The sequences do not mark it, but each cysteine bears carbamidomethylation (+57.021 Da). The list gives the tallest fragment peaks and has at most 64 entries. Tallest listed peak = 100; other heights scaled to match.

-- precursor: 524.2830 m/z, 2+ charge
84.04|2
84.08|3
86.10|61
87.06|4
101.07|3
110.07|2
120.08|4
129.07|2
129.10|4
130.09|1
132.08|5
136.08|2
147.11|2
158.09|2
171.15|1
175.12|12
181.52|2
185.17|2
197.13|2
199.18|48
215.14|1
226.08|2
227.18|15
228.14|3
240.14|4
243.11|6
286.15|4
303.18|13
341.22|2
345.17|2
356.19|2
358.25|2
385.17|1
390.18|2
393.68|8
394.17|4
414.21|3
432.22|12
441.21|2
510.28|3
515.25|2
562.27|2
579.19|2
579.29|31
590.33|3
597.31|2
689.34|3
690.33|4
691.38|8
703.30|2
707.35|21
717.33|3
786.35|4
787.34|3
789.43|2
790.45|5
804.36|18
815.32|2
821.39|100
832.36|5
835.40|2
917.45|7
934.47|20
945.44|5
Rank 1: LLNQFEQR
Estimated confidence: 0.99
Lower-ranked matches: none
Formula: C46H74N14O14; Monoisotopic mass: 1046.5509 Da; Error: +0.5 ppm; Bonds covered: 7 of 7; Source protein: Glucose-6-phosphate 1-dehydrogenase (TGME49_294200, A0A125YWK7); Taxon: Toxoplasma gondii; Residues the ladder does not order: none
Peak assignments: 84.04 immonium E-H2O; 86.10 immonium L/I; 87.06 immonium N; 101.07 immonium Q; 120.08 immonium F; 158.09 y(1)-NH3; 175.12 y(1); 199.18 a(2); 227.18 b(2); 228.14 int(LN); 243.11 int(NQ); 286.15 y(2)-NH3; 303.18 y(2); 341.22 b(3); 345.17 y(5)-H2O 2+; 356.19 int(LNQ); 390.18 int(NQF); 414.21 y(3)-H2O; 432.22 y(3); 562.27 y(4)-NH3; 579.29 y(4); 689.34 y(5)-H2O; 707.35 y(5); 804.36 y(6)-NH3; 821.39 y(6); 917.45 y(7)-NH3; 934.47 y(7)

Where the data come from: Organism: Toxoplasma gondii ME49. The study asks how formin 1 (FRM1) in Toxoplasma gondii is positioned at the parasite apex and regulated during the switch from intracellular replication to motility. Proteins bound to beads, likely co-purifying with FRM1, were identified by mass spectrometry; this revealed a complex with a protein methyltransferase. Sample conditions: strain: ME49; extract: in-gel tryptic digest. The protease here was trypsin. The instrument was Orbitrap Eclipse.